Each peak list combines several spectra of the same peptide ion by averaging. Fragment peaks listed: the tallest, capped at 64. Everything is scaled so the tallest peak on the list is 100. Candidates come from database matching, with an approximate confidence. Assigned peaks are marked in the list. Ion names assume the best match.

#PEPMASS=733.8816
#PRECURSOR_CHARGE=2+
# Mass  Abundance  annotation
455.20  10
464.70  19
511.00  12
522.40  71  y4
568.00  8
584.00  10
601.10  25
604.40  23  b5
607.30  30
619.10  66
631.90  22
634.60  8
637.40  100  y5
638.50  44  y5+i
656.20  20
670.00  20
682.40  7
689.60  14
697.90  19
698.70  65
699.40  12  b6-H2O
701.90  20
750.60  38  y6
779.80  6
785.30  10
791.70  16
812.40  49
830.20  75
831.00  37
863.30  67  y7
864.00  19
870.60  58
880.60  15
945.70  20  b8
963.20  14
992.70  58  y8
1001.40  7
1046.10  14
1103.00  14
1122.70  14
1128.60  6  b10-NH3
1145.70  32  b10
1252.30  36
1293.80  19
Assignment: TLMEELLDTVFR - confident, 99%
Modified residues: none
Explained intensity: 38%
Cleavages seen: 6 of 11
Protein match: Ubp5-interacting protein ftp105 (ftp105, O13776)
Taxon: Schizosaccharomyces pombe

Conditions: The biological source of the sample is Schizosaccharomyces pombe. Fragmented by CID. Low-resolution MS/MS; allow 0.5 m/z on fragment masses.